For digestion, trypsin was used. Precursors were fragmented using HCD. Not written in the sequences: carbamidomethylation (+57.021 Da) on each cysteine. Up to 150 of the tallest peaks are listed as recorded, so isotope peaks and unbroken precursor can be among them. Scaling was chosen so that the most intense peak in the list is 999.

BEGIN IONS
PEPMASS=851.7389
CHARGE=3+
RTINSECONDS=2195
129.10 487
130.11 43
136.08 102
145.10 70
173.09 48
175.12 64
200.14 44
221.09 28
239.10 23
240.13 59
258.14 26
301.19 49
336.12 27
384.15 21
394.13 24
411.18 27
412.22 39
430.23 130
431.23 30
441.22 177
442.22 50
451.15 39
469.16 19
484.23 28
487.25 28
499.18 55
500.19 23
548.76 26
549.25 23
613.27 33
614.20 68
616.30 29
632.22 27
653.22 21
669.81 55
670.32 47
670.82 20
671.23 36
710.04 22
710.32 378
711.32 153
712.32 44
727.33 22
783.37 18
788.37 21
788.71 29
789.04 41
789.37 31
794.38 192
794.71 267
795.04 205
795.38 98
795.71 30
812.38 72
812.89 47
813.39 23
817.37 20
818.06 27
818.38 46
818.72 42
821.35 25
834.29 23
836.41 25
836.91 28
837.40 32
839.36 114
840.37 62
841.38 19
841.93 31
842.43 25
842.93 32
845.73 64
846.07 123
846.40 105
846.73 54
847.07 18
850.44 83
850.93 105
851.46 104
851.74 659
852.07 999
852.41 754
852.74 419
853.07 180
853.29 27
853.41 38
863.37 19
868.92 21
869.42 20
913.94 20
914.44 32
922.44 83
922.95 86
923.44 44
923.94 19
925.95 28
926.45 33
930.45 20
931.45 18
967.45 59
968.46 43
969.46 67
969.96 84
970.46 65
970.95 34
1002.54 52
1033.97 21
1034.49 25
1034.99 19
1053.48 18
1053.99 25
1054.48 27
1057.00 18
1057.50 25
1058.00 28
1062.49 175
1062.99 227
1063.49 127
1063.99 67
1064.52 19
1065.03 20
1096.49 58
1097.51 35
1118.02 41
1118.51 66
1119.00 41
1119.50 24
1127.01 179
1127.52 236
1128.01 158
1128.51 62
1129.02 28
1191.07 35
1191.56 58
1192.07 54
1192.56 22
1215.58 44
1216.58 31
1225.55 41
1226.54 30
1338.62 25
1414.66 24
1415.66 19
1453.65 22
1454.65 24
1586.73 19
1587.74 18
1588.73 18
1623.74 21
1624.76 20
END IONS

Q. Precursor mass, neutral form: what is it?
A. 2552.195 Da; that is (m/z − 1.00728) times 3.

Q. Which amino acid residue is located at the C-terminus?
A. Residue: arginine (R).

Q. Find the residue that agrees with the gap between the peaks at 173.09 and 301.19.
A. The interval measures 128.10 and matches lysine (K), residue mass 128.09.

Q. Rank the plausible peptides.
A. TAKEGESNLGLDLEEKEPGDHER - 99%

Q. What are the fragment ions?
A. a2 at 145.10; b2 at 173.09; y1 at 175.12; int AK at 200.14; int KE-H2O at 240.13; int KE at 258.14; b3 at 301.19; y7-H2O++ at 411.18; b4-H2O at 412.22; b4 at 430.23; b4 13C at 431.23; y3 at 441.22; y3 13C at 442.22; y8++ at 484.23; b5 at 487.25; y9++ at 548.76; y9++ 13C at 549.25; y5 at 613.27; b6 at 616.30; y11++ at 669.81; y11++ 13C at 670.32; y11++ 13C2 at 670.82; y6 at 710.32; y6 13C at 711.32; y6 13C2 at 712.32; y12++ at 727.33; a8 at 789.37; y21+++ at 794.38; y21+++ 13C at 794.71; y21+++ 13C2 at 795.04; y21+++ 13C3 at 795.38; y14++ at 812.38; y14++ 13C at 812.89; y14++ 13C2 at 813.39; b8 at 817.37; y22+++ at 818.06; y7-H2O at 821.35; y7 at 839.36; y7 13C at 840.37; y7 13C2 at 841.38; p-H2O+++ at 845.73; p-NH3+++ at 846.07; p-NH3+++ 13C at 846.40; p-NH3+++ 13C2 at 846.73; p-NH3+++ 13C3 at 847.07; p+++ at 851.74; p+++ 13C at 852.07; p+++ 13C2 at 852.41; p+++ 13C3 at 852.74; y15++ at 868.92; y15++ 13C at 869.42; b17-NH3++ at 913.94; b17-NH3++ 13C at 914.44; b17++ at 922.44; b17++ 13C at 922.95; b17++ 13C2 at 923.44; b17++ 13C3 at 923.94; y16++ at 925.95; y16++ 13C at 926.45; b9 at 930.45; b9 13C at 931.45; y8 at 967.45; y8 13C at 968.46; y17++ at 969.46; y17++ 13C at 969.96; y17++ 13C2 at 970.46; y18++ at 1033.97; y19-H2O++ at 1053.48; b20++ at 1057.00; b20++ 13C at 1057.50; b20++ 13C2 at 1058.00; y19++ at 1062.49; y19++ 13C at 1062.99; y19++ 13C2 at 1063.49; y19++ 13C3 at 1063.99; y9 at 1096.49; y9 13C at 1097.51; y20-H2O++ at 1118.02; y20-NH3++ at 1118.51; y20++ at 1127.01; y20++ 13C at 1127.52; y20++ 13C2 at 1128.01; y20++ 13C3 at 1128.51; y21++ at 1191.07; y21++ 13C at 1191.56; y21++ 13C2 at 1192.07; y21++ 13C3 at 1192.56; b12 at 1215.58; b12 13C at 1216.58; y10 at 1225.55; y11 at 1338.62; y12 at 1453.65; y12 13C at 1454.65; b15 at 1586.73; b15 13C at 1587.74; b15 13C2 at 1588.73; y14 at 1623.74